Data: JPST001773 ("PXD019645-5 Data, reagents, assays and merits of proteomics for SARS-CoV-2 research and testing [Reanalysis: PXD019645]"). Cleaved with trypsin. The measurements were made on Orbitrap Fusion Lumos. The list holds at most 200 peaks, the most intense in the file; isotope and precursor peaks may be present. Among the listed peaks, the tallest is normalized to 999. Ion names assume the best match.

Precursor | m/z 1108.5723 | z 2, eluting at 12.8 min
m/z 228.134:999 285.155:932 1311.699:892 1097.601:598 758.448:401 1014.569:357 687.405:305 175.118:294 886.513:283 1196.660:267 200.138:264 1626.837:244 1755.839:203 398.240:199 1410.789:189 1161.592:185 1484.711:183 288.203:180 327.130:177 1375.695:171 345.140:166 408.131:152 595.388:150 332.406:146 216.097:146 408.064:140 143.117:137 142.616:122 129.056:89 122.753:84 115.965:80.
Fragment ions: 175.12 (y1), 288.20 (y2), 687.41 (y6), 758.45 (y7), 886.51 (y8), 1014.57 (y9), 1161.59 (y10), 1375.70 (y12), 228.13 (b2), 285.16 (b3), 398.24 (b4), 1097.60 (y10-CH4SO), 1311.70 (y12-CH4SO), 200.14 (a2), 216.10 (int(SQ)), 327.13 (int(ESQ-H2O)), 345.14 (int(ESQ))
Match: NLGIESQVDVM(+15.99)QQATNAILR (firm)
Mods: oxidation on M11
Formula: C92H158N28O33S
Calculated monoisotopic mass: 2215.1267 Da
Error: +1.5 ppm
Share of listed intensity explained: 75%
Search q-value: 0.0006
Neutral mass: 2215.130 Da
Order not fixed by the main ion series: N1-L2, E5-V8, D9-V10, T15-I18